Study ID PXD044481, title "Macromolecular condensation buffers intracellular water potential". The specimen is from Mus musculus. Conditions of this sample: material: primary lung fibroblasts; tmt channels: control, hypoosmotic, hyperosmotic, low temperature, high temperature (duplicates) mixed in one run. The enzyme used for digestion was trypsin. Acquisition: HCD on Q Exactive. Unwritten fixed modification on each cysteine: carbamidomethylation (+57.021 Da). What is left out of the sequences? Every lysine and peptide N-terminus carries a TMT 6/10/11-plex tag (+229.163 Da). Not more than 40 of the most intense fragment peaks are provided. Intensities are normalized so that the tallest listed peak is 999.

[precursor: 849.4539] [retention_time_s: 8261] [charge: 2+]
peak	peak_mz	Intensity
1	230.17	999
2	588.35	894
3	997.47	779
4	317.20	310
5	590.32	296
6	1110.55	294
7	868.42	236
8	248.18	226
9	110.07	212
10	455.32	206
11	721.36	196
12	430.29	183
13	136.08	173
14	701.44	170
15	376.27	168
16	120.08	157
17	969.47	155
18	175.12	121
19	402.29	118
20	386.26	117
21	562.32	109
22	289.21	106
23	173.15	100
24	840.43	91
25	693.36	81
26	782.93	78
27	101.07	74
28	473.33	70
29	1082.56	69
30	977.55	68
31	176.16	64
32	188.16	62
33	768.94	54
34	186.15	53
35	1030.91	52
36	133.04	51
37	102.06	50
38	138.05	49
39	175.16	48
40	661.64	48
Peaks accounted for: 230.17 (whole tag) | 588.35 (y3) | 997.47 (b6) | 317.20 (b1) | 590.32 (b3) | 1110.55 (b7) | 868.42 (b5) | 455.32 (PK internal) | 721.36 (b4) | 430.29 (b2) | 701.44 (y4) | 120.08 (immonium F) | 969.47 (a6) | 402.29 (a2) | 562.32 (a3) | 289.21 (a1) | 840.43 (a5) | 693.36 (a4) | 782.93 (b9++) | 1082.56 (a7) | 977.55 (y6) | 133.04 (immonium C(cam)) | 102.06 (immonium E)
Top candidate: SLCMFEIPKD
Confidence: almost certain
Could also be: none found
Elemental formula: C70[13C]8H126N14[15N]2O21S2 | Mass error: -0.1 ppm | Matched intensity: 77% | From protein: Mediator of RNA polymerase II transcription subunit 9 (Med9, Q8VCS6) | Location: 133-142 | Observed mass: 1696.893 Da | Stretches of unproven order: P8-K9